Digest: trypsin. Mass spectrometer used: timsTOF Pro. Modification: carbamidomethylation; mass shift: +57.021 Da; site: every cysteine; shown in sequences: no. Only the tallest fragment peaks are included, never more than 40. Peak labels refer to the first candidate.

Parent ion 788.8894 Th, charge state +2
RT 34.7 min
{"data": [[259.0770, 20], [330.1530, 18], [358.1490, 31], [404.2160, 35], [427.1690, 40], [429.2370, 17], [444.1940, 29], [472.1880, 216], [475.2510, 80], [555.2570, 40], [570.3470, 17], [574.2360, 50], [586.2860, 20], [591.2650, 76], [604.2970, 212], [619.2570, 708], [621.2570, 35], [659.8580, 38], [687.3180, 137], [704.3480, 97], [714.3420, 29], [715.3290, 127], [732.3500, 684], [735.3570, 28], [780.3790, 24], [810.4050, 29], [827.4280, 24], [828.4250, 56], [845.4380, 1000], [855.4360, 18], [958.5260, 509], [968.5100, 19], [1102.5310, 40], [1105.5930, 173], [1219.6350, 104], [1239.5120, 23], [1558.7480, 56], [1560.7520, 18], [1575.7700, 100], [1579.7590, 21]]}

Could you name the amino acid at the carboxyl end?
Lysine, K.

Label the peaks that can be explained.
y3 +QEK 404.2160, y4 +A 475.2510, y5 +E 604.2970, y8 +ILQ 958.5260, y9 +F 1105.5930, y10 +N 1219.6350, y11^2 +V 659.8580, b2 +[Gln->pyro-Glu]-QM[Oxidation] 259.0770, b3 +V 358.1490, b4 +N 472.1880, b5 +F 619.2570, b6 +I 732.3500, b9 +LQE 1102.5310, y5-H2O 586.2860, y6-NH3 715.3290, b5-CH4SO 555.2570, a3 330.1530, a4 444.1940, a5 591.2650, a6 704.3480, p-NH3^2 780.3790

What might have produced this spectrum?
[Gln->pyro-Glu]-QM[Oxidation]VNFILQEAQEK (very high)

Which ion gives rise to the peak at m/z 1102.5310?
The peak at m/z 1102.5310 comes from b9, that is, the first 9 residues (QMVNFILQE), charge 1+.

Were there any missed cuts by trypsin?
The peptide contains none.

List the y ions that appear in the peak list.
y3, y4, y5, y8, y9, y10 and y11.